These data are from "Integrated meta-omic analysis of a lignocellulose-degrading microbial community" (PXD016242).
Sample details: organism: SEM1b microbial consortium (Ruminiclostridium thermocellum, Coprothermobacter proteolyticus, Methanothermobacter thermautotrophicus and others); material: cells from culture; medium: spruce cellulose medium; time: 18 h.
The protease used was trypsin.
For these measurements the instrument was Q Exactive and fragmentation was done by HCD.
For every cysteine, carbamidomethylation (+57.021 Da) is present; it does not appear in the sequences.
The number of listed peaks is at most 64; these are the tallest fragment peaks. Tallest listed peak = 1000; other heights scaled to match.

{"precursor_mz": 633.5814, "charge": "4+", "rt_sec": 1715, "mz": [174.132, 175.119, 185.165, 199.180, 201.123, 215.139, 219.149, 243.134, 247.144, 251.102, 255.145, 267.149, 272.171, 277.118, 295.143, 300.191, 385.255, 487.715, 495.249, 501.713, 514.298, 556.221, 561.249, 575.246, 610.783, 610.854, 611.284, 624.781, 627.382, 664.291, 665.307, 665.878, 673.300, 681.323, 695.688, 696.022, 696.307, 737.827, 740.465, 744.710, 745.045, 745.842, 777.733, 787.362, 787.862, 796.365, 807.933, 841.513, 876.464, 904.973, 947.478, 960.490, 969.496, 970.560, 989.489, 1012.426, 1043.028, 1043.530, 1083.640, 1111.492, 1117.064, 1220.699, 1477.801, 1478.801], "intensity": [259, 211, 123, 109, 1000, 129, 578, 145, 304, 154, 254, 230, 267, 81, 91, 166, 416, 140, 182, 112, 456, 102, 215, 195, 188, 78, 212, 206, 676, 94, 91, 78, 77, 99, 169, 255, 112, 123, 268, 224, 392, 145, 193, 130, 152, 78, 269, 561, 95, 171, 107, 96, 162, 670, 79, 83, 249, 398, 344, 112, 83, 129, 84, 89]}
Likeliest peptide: SIVFFEGHHEQHLETILELPR
Estimated confidence: very strong, 99%
Next best: none in contention
Modifications: none
Calculated mass: 2530.2969 Da
Error: -0.1 ppm
Intensity explained: 73%
Backbone bonds with an ion: 18 of 20
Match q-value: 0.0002
Order taken from the database: S1-I2, E10-Q11
Interpreted peaks: 175.119 is y1, 201.123 is b2, 215.139 is int(TI), 219.149 is int(VF-CO), 243.134 is int(LE), 247.144 is int(VF), 255.145 is y2-NH3, 267.149 is int(FF-CO), 272.171 is y2, 277.118 is int(FE), 295.143 is int(FF), 300.191 is b3, 385.255 is y3, 514.298 is y4, 610.854 is y10 2+, 627.382 is y5, 665.878 is y11-H2O 2+, 695.688 is y17 3+, 696.022 is y17 3+ iso1, 740.465 is y6, 744.710 is y18 3+, 745.045 is y18 3+ iso1, 777.733 is y19 3+, 807.933 is y13 2+, 841.513 is y7, 876.464 is y14 2+, 904.973 is y15 2+, 960.490 is y16-H2O 2+, 969.496 is y16 2+, 970.560 is y8, 1043.028 is y17 2+, 1043.530 is y17 2+ iso1, 1083.640 is y9, 1220.699 is y10, 1477.801 is y12, 1478.801 is y12 iso1